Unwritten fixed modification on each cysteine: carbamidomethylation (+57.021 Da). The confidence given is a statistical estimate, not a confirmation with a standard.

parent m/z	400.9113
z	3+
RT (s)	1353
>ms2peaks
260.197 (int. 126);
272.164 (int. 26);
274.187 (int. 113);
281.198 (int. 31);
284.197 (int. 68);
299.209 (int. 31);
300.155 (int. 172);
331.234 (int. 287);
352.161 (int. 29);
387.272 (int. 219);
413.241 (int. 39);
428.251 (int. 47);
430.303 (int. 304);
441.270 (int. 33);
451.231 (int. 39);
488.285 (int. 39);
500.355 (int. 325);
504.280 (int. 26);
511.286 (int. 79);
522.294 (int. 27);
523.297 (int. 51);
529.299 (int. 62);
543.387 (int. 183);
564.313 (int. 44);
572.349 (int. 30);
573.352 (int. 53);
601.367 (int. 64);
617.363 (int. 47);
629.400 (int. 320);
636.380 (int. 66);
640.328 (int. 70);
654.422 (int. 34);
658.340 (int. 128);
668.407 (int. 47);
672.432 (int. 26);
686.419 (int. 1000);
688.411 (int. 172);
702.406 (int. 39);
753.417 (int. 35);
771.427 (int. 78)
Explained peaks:
y2: 260.197
b3-18: 281.198
LVA internal: 284.197
b3: 299.209
y3: 331.234
ELVA internal: 413.241
b4: 428.251
y4: 430.303
b5-18: 511.286
b5: 529.299
y5: 543.387
y10^2: 572.349
b6-18: 640.328
y6-18: 654.422
b6: 658.340
y6: 672.432
b7-18: 753.417
b7: 771.427
Likeliest peptide: GKLETELVALK
Match probability: 0.99
Modifications: none; Formula: C54H97N13O17; Calculated mass: 1199.7125 Da; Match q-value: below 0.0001; Protein match: Tetratricopeptide repeat protein (MXAN_2541, Q1D9B3); Organism: Myxococcus xanthus; Measured neutral mass: 1199.712 Da; Stretches of unproven order: K2-L3, L10-K11

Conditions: The sample was prepared from Myxococcus xanthus DK 1622. Sample details: strain: DK1622 background; material: cells. Proteolytic enzyme: trypsin. Instrument = Orbitrap Exploris 480; fragmentation = HCD.